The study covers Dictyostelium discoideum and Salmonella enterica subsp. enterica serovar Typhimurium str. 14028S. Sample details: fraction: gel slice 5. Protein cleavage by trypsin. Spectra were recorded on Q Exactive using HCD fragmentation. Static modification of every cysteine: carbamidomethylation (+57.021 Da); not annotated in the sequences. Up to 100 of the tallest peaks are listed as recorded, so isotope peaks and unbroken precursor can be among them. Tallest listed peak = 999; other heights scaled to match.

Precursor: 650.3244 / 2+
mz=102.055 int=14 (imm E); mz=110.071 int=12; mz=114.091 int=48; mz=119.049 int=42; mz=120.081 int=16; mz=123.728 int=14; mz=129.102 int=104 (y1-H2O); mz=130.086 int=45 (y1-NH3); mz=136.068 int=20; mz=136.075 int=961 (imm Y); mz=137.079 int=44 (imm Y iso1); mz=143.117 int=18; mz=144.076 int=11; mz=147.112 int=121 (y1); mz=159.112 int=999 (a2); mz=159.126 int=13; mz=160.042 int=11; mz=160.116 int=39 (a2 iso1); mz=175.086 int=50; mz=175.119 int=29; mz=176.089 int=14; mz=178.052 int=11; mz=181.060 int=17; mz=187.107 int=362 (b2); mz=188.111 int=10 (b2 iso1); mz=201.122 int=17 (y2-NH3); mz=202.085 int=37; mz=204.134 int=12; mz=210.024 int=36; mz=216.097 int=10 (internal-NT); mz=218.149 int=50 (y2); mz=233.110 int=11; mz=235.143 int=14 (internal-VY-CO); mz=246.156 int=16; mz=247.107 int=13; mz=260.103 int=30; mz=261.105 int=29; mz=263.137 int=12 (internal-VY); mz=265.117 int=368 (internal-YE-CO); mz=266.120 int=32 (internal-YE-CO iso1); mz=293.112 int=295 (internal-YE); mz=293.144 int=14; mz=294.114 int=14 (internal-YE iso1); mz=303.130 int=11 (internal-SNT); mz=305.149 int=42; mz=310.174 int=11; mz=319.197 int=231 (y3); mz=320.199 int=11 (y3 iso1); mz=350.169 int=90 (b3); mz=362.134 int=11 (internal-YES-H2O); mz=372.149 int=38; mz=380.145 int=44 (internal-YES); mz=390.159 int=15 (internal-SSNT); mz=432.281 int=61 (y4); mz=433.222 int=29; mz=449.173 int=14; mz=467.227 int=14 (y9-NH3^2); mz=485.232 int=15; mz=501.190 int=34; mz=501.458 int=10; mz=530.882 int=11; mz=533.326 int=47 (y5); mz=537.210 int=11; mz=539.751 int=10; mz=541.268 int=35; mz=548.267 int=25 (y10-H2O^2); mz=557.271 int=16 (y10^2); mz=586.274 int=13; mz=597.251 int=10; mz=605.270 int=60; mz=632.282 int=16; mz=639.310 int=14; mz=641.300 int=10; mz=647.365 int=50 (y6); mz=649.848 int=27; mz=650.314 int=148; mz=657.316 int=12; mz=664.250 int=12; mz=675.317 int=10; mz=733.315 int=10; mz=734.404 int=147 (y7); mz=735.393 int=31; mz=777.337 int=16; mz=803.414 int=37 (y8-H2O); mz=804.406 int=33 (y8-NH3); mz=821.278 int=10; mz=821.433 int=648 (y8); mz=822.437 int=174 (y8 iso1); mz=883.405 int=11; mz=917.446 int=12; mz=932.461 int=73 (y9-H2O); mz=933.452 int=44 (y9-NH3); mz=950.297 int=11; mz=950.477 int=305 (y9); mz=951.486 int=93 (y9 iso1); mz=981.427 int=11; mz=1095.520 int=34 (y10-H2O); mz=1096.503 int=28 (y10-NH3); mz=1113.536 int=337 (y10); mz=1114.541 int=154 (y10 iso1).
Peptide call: SVYESSNTITAK 99%
Chemical formula: C55H90N14O22
Calculated mass: 1298.6354 Da
Mass error: -0.9 ppm
Bond coverage: 10 of 11
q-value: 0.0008
From protein: Contact site A protein (csaA, P08796)